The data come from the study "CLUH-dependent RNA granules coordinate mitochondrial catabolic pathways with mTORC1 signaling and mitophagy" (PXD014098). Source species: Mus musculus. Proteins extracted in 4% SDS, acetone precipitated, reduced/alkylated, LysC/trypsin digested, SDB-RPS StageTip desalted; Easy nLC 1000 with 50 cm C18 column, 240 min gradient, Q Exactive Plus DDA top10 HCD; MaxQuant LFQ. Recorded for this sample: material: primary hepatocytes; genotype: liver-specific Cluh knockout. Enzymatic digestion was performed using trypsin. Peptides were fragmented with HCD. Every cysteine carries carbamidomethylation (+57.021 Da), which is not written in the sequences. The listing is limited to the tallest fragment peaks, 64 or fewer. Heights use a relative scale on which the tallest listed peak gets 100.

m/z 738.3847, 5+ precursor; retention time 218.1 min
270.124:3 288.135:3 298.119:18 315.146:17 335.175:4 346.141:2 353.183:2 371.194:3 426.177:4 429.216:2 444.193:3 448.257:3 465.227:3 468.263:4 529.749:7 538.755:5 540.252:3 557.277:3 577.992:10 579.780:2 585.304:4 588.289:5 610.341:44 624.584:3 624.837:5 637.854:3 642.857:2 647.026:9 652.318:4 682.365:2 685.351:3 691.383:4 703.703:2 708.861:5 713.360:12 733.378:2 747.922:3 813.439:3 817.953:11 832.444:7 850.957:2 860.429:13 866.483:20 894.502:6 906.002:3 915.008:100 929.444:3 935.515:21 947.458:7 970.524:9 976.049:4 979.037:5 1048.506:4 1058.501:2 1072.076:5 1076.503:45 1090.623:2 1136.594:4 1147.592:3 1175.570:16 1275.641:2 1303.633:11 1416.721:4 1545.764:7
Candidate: DIERAQFSEVQLEWQPPPFRWLPVGPHIMGK (confidence 0.99)
Mods: none
Formula: C172H255N45O44S
Calculated mass: 3686.8820 Da
Cleavages seen: 17 of 30
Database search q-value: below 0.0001
Protein match: Thiol S-methyltransferase TMT1B (Tmt1b, Q9DD20)
Organism: Mus musculus
Residues whose order the peaks leave open: D1-A5, P18-L22, P23-G25, P26-H27, M29-K31
Peak assignments: 335.175 y3 +MGK; 448.257 y4 +I; 682.365 y6 +PH; 935.515 y9 +PVG; 468.263 y9²⁺; 817.953 y14²⁺; 866.483 y15²⁺ +P; 577.992 y15³⁺; 915.008 y16²⁺ +P; 610.341 y16³⁺; 979.037 y17²⁺ +Q; 1072.076 y18²⁺ +W; 1136.594 y19²⁺ +E; 585.304 b5; 713.360 b6 +Q; 860.429 b7 +F; 947.458 b8 +S; 1076.503 b9 +E; 538.755 b9²⁺; 1175.570 b10 +V; 588.289 b10²⁺; 1303.633 b11 +Q; 652.318 b11²⁺; 1416.721 b12 +L; 708.861 b12²⁺; 1545.764 b13 +E; 970.524 y17-NH3²⁺; 929.444 b8-H2O; 465.227 b8-H2O²⁺; 1058.501 b9-H2O; 529.749 b9-H2O²⁺; 579.780 b10-NH3²⁺; 1048.506 a9; 1275.641 a11; 315.146 internal WQ; 353.183 internal QLE-H2O; 371.194 internal QLE; 429.216 internal LEW; 557.277 internal QLEW